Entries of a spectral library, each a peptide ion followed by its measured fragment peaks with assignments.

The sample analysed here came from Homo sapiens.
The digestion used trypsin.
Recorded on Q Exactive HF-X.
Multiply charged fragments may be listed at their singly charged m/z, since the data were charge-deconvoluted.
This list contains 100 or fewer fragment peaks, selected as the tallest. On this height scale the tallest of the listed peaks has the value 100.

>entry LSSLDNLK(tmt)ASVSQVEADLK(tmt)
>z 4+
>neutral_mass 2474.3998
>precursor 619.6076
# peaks
101.071 | 7.5% [imm(Q)]
102.055 | 7.7% [imm(E)]
105.066 | 2.2%
110.071 | 5.5%
115.087 | 9.2%
120.081 | 48.7%
136.076 | 2.9%
141.103 | 11.9%
155.118 | 2.0%
159.113 | 2.5%
167.082 | 4.1%
169.098 | 15.8%
169.134 | 2.0%
173.129 | 8.1% [a2]
173.150 | 2.1%
175.119 | 3.2%
183.113 | 6.9% [b2-18]
183.150 | 8.9%
187.108 | 3.1%
201.124 | 14.9% [b2]
211.145 | 4.5%
216.098 | 9.6%
217.082 | 8.0%
228.135 | 2.8%
229.119 | 5.2%
230.096 | 8.4%
230.171 | 47.9% [whole tag]
248.181 | 4.8%
252.136 | 4.5%
258.091 | 11.6%
263.103 | 4.9%
270.146 | 13.1% [b3-18]
288.156 | 2.6% [b3]
298.140 | 2.4% [internal-SLD-18]
301.208 | 13.7%
313.244 | 4.3%
315.167 | 3.7% [internal-VSQ]
316.151 | 2.1% [internal-SLD]
330.271 | 4.9%
343.162 | 2.2% [internal-LDN]
359.213 | 1.9%
364.151 | 2.4%
376.277 | 100.0% [y1]
386.260 | 4.3%
403.183 | 2.0% [internal-SSLD]
405.160 | 2.2%
420.282 | 4.7%
423.134 | 3.4%
429.303 | 3.2%
448.276 | 41.4%
463.309 | 16.5%
471.350 | 2.3% [y2-18]
472.299 | 2.7%
475.345 | 37.6%
489.361 | 34.5% [y2]
498.324 | 2.8% [internal-K(tmt)AS-18]
513.361 | 3.6%
516.335 | 2.2% [internal-K(tmt)AS]
520.187 | 11.6%
546.383 | 29.8%
555.408 | 3.2%
567.350 | 16.3%
576.393 | 16.1%
585.394 | 2.1% [internal-NLK(tmt)]
595.346 | 85.6%
601.341 | 5.7%
604.388 | 20.5% [y3]
612.431 | 4.4%
643.436 | 75.6%
675.426 | 19.4% [y4]
689.477 | 2.7%
692.398 | 4.0% [y15(3+)]
700.420 | 3.3% [internal-DNLK(tmt)]
702.390 | 2.3%
709.425 | 5.0%
730.384 | 28.1%
744.484 | 6.8%
761.421 | 14.2%
771.458 | 2.0%
786.457 | 4.5% [y5-18]
786.530 | 14.8%
804.469 | 9.4% [y5]
815.475 | 2.7%
824.434 | 7.7%
841.499 | 2.9%
843.469 | 7.0%
844.471 | 10.7%
852.430 | 16.9%
859.510 | 2.8%
903.538 | 2.5% [y6]
942.536 | 1.9%
943.538 | 3.9%
971.503 | 2.8%
999.498 | 2.3%
1058.609 | 2.4%
1071.596 | 2.7%
1083.632 | 2.1% [b8-17]
1100.651 | 4.0% [b8]
1114.525 | 8.6%
1240.712 | 3.1% [b10-18]
Match confidence: very strong

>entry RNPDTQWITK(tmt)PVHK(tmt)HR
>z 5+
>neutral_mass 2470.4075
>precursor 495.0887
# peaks
101.071 | 3.2% [imm(Q)]
102.055 | 1.5%
110.072 | 5.5% [imm(H)]
112.087 | 1.8% [imm(R-17)]
132.081 | 1.4%
133.043 | 2.1%
136.076 | 3.6%
155.126 | 4.7%
156.124 | 3.4%
157.109 | 1.5% [y1-18]
158.093 | 1.7% [y1-17]
158.130 | 1.6%
158.137 | 1.5%
159.092 | 16.4% [imm(W)]
173.150 | 3.4%
175.120 | 12.1% [y1]
186.154 | 1.7%
212.104 | 1.7%
213.088 | 1.7%
214.780 | 2.2%
226.131 | 2.2%
229.168 | 1.3%
230.171 | 34.2% [whole tag]
248.182 | 2.1%
254.126 | 2.3% [b2-17]
271.152 | 15.7% [b2]
272.177 | 3.4%
288.204 | 1.9%
292.152 | 2.0%
313.244 | 1.7%
330.271 | 1.5%
358.230 | 2.2%
376.277 | 8.2%
386.261 | 3.4%
415.252 | 2.9%
441.304 | 2.1%
443.512 | 1.6%
447.115 | 1.9%
447.315 | 2.8%
459.313 | 2.3%
472.961 | 5.1%
473.330 | 2.4%
483.232 | 13.2% [b4]
529.294 | 4.0%
551.704 | 1.3%
553.385 | 1.6%
563.180 | 1.6%
566.270 | 3.0% [b5-18]
572.397 | 1.5% [internal-ITK(tmt)]
576.393 | 3.3%
581.694 | 1.3%
584.280 | 3.9% [b5]
601.307 | 2.8%
665.928 | 1.4%
684.344 | 1.9% [a6]
710.453 | 1.6%
712.340 | 7.6% [b6]
730.965 | 1.5% [y8(2+)]
806.496 | 2.4% [y4]
870.426 | 1.5%
954.653 | 1.4%
1002.619 | 15.2% [y6]
1061.619 | 4.3%
1160.722 | 4.8%
1190.663 | 2.3%
1259.887 | 4.1%
1261.747 | 3.3%
1273.908 | 1.6%
1287.715 | 6.5%
1301.906 | 2.8%
1305.806 | 3.5%
1325.731 | 2.3%
1326.814 | 26.1%
1359.877 | 2.5% [y7]
1372.980 | 2.8%
1416.888 | 3.1%
1418.875 | 17.7%
1460.926 | 21.2% [y8]
1482.934 | 43.8%
1574.011 | 23.5% [y9]
1593.077 | 1.3%
1602.967 | 3.4%
1605.973 | 3.2%
1650.102 | 1.9%
1651.598 | 3.3%
1666.134 | 3.7%
1668.118 | 10.4%
1747.196 | 4.5%
1760.090 | 26.2% [y10]
1792.219 | 1.7%
1804.224 | 2.6%
1822.242 | 62.5%
1851.237 | 1.5%
1871.124 | 5.3% [y11-17]
1902.310 | 2.3%
1946.333 | 1.8%
1958.347 | 1.9%
1977.366 | 100.0%
2075.424 | 2.3%
2247.893 | 1.4%
Match confidence: very strong

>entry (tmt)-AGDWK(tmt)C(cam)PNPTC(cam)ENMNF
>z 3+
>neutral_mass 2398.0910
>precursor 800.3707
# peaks
102.055 | 1.9% [imm(E)]
104.053 | 9.0% [imm(M)]
110.071 | 4.1%
120.081 | 24.9% [imm(F)]
133.043 | 6.9% [imm(C(cam))]
136.076 | 1.6%
153.066 | 1.2%
159.092 | 1.4% [imm(W)]
166.087 | 5.9% [y1]
167.082 | 2.0%
170.093 | 2.0%
171.113 | 3.2% [internal-PT-28]
173.150 | 2.1%
175.087 | 2.3%
175.119 | 1.7%
176.160 | 1.6%
181.098 | 1.6% [internal-PT-18]
184.109 | 1.3% [internal-PN-28]
186.153 | 1.6%
188.160 | 1.4%
199.072 | 1.4%
199.108 | 2.3% [internal-PT]
200.071 | 5.2%
201.069 | 1.3%
212.103 | 4.9% [internal-PN]
218.096 | 1.6% [internal-NM-28]
221.093 | 5.1%
226.083 | 2.0% [internal-EN-18]
229.065 | 2.8%
230.171 | 26.9% [whole tag]
234.124 | 2.2%
244.076 | 1.2% [internal-TC(cam)-18]
244.094 | 1.9% [internal-EN]
245.093 | 1.8%
246.077 | 8.0%
246.091 | 5.6% [internal-NM]
248.181 | 5.4%
262.086 | 3.6% [internal-TC(cam)]
263.103 | 9.1% [y2-17]
273.213 | 3.6% [a1]
280.130 | 7.3% [y2]
290.081 | 5.8% [internal-C(cam)E]
301.208 | 5.3% [b1]
341.128 | 3.8%
358.229 | 1.8% [b2]
359.138 | 2.6% [internal-GDW]
372.135 | 1.7% [internal-C(cam)PN]
375.131 | 1.4% [internal-ENM]
376.240 | 1.2%
376.276 | 3.5%
386.114 | 1.4% [internal-C(cam)EN-18]
397.173 | 1.4%
401.272 | 1.2%
404.125 | 6.3% [internal-C(cam)EN]
409.119 | 1.4%
433.298 | 1.4%
473.257 | 27.5% [b3]
488.182 | 3.3% [internal-PTC(cam)E]
544.345 | 1.2% [internal-WK(tmt)]
585.199 | 1.1%
602.226 | 4.2% [internal-PTC(cam)EN]
659.335 | 2.5% [b4]
676.362 | 1.4%
733.267 | 1.2% [internal-PTC(cam)ENM]
915.475 | 3.5%
988.601 | 8.0% [a5]
1016.596 | 31.5% [b5]
1019.499 | 1.9%
1085.617 | 6.9%
1132.634 | 1.9%
1148.632 | 18.6% [a6]
1176.626 | 41.9% [b6]
1230.597 | 7.8%
1273.682 | 3.6% [b7]
1290.706 | 4.5%
1342.701 | 9.8%
1359.728 | 20.2% [a8]
1370.701 | 4.0% [b8-17]
1387.723 | 100.0% [b8]
1456.778 | 1.7% [a9]
1484.776 | 4.6% [b9]
1540.805 | 1.2%
1541.801 | 6.2%
1550.788 | 2.0%
1557.829 | 6.8% [a10]
1567.811 | 8.9% [b10-18]
1585.824 | 11.2% [b10]
1637.832 | 1.5%
1654.846 | 2.7%
1700.844 | 1.9%
1718.859 | 5.9%
1745.855 | 4.8% [b11]
1783.891 | 1.3%
1846.901 | 3.9% [a12]
1874.899 | 7.4% [b12]
1892.925 | 1.5%
1943.920 | 2.2%
1960.947 | 2.3% [a13]
1971.922 | 2.6% [b13-17]
1988.940 | 11.3% [b13]
Match confidence: very strong

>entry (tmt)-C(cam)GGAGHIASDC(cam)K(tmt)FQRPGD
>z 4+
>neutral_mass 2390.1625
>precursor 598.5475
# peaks
110.071 | 100.0% [imm(H)]
112.087 | 2.3% [imm(R-17)]
120.081 | 5.3% [imm(F)]
133.043 | 1.7% [imm(C(cam))]
155.082 | 2.6% [internal-PG]
155.126 | 1.5%
156.124 | 1.8%
157.134 | 1.8%
158.136 | 1.8%
167.093 | 11.4% [internal-GH-28]
173.150 | 3.0%
175.119 | 5.5%
175.157 | 1.5%
176.160 | 2.4%
186.153 | 2.2%
188.160 | 2.4%
195.088 | 3.8% [internal-GH]
214.206 | 4.0%
223.156 | 3.5% [internal-HI-28]
229.167 | 1.9%
230.171 | 43.5% [whole tag]
247.197 | 2.0%
248.181 | 2.7%
251.151 | 1.9% [internal-HI]
273.213 | 2.2%
288.120 | 10.5% [y3]
288.145 | 1.3%
292.195 | 2.1%
299.193 | 2.3%
301.245 | 1.5%
313.244 | 1.5%
329.239 | 2.2%
360.199 | 1.5%
376.276 | 5.4%
390.202 | 4.0% [b1]
427.194 | 2.7% [y4-17]
444.222 | 2.6% [y4]
447.223 | 2.5% [b2]
504.245 | 11.5% [b3]
521.274 | 2.6%
547.287 | 9.9% [a4]
565.857 | 2.7%
569.307 | 1.3%
572.279 | 2.1% [y5]
575.282 | 22.3% [b4]
588.316 | 1.6%
604.308 | 6.2% [a5]
631.301 | 1.4%
632.304 | 82.3% [b5]
656.395 | 2.1%
690.444 | 1.9%
723.358 | 2.3%
725.374 | 1.8%
741.368 | 60.6% [a6]
769.363 | 43.0% [b6]
854.452 | 2.6% [a7]
859.513 | 1.5%
860.512 | 4.3%
882.447 | 3.3% [b7]
932.555 | 2.5%
934.561 | 3.0%
953.486 | 1.6% [b8]
960.595 | 3.5%
1076.607 | 1.7% [y7]
1081.522 | 4.3%
1089.677 | 73.8%
1138.653 | 5.6%
1153.637 | 1.8%
1168.738 | 7.5%
1179.620 | 5.6%
1194.626 | 1.3%
1205.596 | 1.4%
1222.621 | 5.8%
1236.638 | 21.8% [y8]
1280.573 | 1.4%
1282.572 | 2.9%
1323.672 | 1.9%
1336.710 | 1.7%
1351.666 | 3.1% [y9]
1354.613 | 13.6%
1365.772 | 2.2%
1369.802 | 1.5%
1394.710 | 4.9%
1438.697 | 23.5% [y10]
1465.696 | 1.3%
1467.696 | 4.4%
1492.721 | 6.4% [y11-17]
1497.920 | 3.2%
1507.795 | 2.0%
1509.735 | 59.0% [y11]
1604.806 | 1.5% [y12-18]
1622.820 | 26.9% [y12]
1688.021 | 1.9%
1731.024 | 4.2%
1766.037 | 3.4%
1794.017 | 4.0%
1794.142 | 3.2%
1920.114 | 3.7%
2236.302 | 4.4%
2239.315 | 3.1%
Match confidence: very strong

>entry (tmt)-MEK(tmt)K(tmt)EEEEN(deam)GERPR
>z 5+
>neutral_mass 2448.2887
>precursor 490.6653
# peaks
102.055 | 5.3% [imm(E)]
110.072 | 9.3%
112.087 | 4.2% [imm(R-17)]
113.116 | 2.7%
115.087 | 2.7%
141.103 | 10.1%
155.126 | 5.8%
156.124 | 4.3%
158.093 | 2.7% [y1-17]
158.130 | 2.3%
158.137 | 3.6%
159.077 | 2.6%
159.134 | 2.6%
169.098 | 7.5%
173.150 | 5.0%
175.120 | 30.7% [y1]
176.160 | 2.3%
188.160 | 2.4%
214.435 | 6.9%
214.641 | 2.4% [y3(2+)]
229.153 | 5.5%
230.171 | 40.9% [whole tag]
242.658 | 17.4%
256.130 | 2.2%
272.173 | 11.0% [y2]
376.277 | 8.7%
409.232 | 6.1%
411.247 | 4.1% [y3-17]
433.299 | 6.5%
485.294 | 6.0%
528.336 | 38.4%
544.367 | 2.6%
556.332 | 51.7%
588.666 | 2.4%
597.312 | 5.3% [y5-17]
614.339 | 76.0% [y5]
618.358 | 12.6%
729.367 | 5.0% [y6]
784.433 | 4.8%
802.444 | 4.6%
858.409 | 2.6% [y7]
882.411 | 4.6%
916.515 | 16.0%
922.618 | 2.8%
961.622 | 2.8%
1078.708 | 4.0%
1081.657 | 2.5%
1118.709 | 2.6%
1135.731 | 25.7%
1138.240 | 5.6%
1204.773 | 2.5% [b4]
1218.763 | 4.7%
1236.778 | 44.1%
1248.742 | 3.6%
1289.803 | 6.4%
1305.817 | 2.2% [a5]
1307.815 | 36.5%
1333.815 | 4.7% [b5]
1386.853 | 9.9%
1404.867 | 33.3%
1462.858 | 4.2% [b6]
1470.775 | 41.5%
1471.378 | 12.8%
1484.971 | 2.6%
1563.903 | 5.8% [a7]
1591.900 | 6.5% [b7]
1678.847 | 15.4%
1692.949 | 5.0%
1722.045 | 12.0%
1740.054 | 6.0%
1747.039 | 2.3%
1764.065 | 10.9%
1782.078 | 4.9%
1820.022 | 2.7%
1835.972 | 27.0% [b9]
1861.200 | 7.8%
1862.043 | 6.1%
1936.239 | 6.1%
1942.179 | 4.1%
1983.261 | 2.7%
2014.275 | 4.7%
2016.324 | 7.2%
2062.326 | 2.7%
2065.335 | 2.3%
2091.355 | 14.5%
2117.340 | 3.0%
2118.035 | 2.6%
2122.362 | 4.3%
2134.363 | 24.0%
2137.068 | 7.5%
2139.379 | 35.5%
2141.074 | 3.6%
2168.392 | 7.1%
2219.452 | 10.2%
2276.166 | 6.3%
2291.491 | 34.3%
2292.177 | 18.8%
2293.495 | 100.0%
2295.191 | 18.1%
2323.495 | 2.4%
Match confidence: very strong

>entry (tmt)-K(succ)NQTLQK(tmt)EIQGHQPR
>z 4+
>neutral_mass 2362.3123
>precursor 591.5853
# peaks
101.071 | 14.9% [imm(Q)]
102.055 | 5.9% [imm(E)]
110.072 | 44.3% [imm(H)]
112.087 | 4.6% [imm(R-17)]
115.087 | 3.5%
120.081 | 3.5%
132.077 | 7.3%
136.076 | 5.0%
155.126 | 5.3%
156.124 | 8.5%
157.126 | 12.2%
158.093 | 5.8% [y1-17]
158.137 | 4.6%
173.150 | 8.9%
175.120 | 30.1% [y1]
176.160 | 3.9%
185.093 | 3.7%
186.154 | 3.7%
187.145 | 3.4%
188.160 | 3.6%
195.088 | 4.1% [internal-GH]
212.104 | 3.4%
213.088 | 5.3%
226.083 | 6.2%
229.645 | 5.6% [b1(2+)]
230.171 | 100.0% [whole tag]
243.110 | 4.4% [internal-NQ]
248.182 | 6.6%
255.146 | 4.7% [y2-17]
272.173 | 16.0% [y2]
274.188 | 5.4%
313.246 | 13.7%
323.147 | 6.1% [internal-QGH]
330.271 | 8.1%
376.277 | 11.9%
386.261 | 5.9%
392.212 | 4.7% [b4-18(2+)]
400.231 | 6.3% [y3]
402.256 | 4.4%
430.288 | 6.0% [a1]
458.283 | 69.8% [b1]
473.331 | 3.8%
486.327 | 5.4% [internal-QK(tmt)]
487.309 | 5.3% [internal-K(tmt)E]
501.325 | 7.2%
537.291 | 8.7% [y4]
544.331 | 4.7% [a2]
549.831 | 5.0%
554.315 | 4.1% [b2-18]
572.327 | 39.2% [b2]
589.353 | 10.6%
594.312 | 20.0% [y5]
615.368 | 9.0% [internal-QK(tmt)E]
647.201 | 4.1%
647.400 | 5.6%
647.602 | 4.8%
665.348 | 3.7%
673.414 | 3.9%
700.384 | 5.1% [b3]
705.345 | 4.7% [y6-17]
721.373 | 8.8%
722.371 | 21.1% [y6]
728.453 | 4.5% [internal-LQK(tmt)E]
766.396 | 4.3%
783.419 | 5.8% [b4-18]
801.433 | 6.3% [b4]
835.457 | 7.7% [y7]
964.499 | 6.8% [y8]
1035.633 | 3.4%
1118.676 | 3.8%
1126.651 | 7.4%
1182.696 | 16.5%
1297.569 | 3.4%
1321.759 | 20.9% [y9]
1407.784 | 4.9%
1432.794 | 14.9% [y10-17]
1449.815 | 30.0% [y10]
1507.820 | 4.0%
1528.877 | 10.1% [b8]
1562.902 | 29.7% [y11]
1616.953 | 8.9%
1646.927 | 4.3% [y12-17]
1663.949 | 20.5% [y12]
1674.964 | 6.5%
1694.050 | 3.3%
1694.550 | 8.1%
1709.027 | 5.7%
1762.021 | 4.6%
1790.013 | 12.9%
2186.356 | 3.7%
2300.455 | 4.6%
2363.789 | 15.0%
2639.480 | 14.4%
2644.500 | 12.9%
2724.573 | 4.1%
2780.598 | 12.2%
2796.611 | 18.6%
2798.617 | 39.1%
3072.837 | 6.3%
3077.856 | 4.0%
Match confidence: strong